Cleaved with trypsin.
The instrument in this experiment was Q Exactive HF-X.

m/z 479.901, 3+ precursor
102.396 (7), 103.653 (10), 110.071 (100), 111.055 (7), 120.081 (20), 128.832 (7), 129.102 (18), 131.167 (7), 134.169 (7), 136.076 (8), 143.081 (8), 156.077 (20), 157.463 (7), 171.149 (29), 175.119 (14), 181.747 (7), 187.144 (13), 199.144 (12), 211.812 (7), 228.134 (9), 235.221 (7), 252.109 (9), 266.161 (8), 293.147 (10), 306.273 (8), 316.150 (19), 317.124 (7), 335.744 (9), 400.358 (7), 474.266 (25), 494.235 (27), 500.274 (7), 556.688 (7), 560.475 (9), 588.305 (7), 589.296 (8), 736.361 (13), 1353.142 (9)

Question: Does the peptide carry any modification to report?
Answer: Nope.

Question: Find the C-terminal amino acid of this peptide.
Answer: R, arginine.

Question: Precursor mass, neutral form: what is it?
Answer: It comes to 1436.681 Da, via (m/z − 1.00728) × 3.

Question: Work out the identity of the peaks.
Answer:
175.119: y1
474.266: y4
589.296: y5
736.361: y6
252.109: b2
494.235: b4
316.150: b5^2
228.134: int(NL)
110.071: immonium H
120.081: immonium F

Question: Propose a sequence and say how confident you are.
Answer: HNLEHAFDVAER, 99%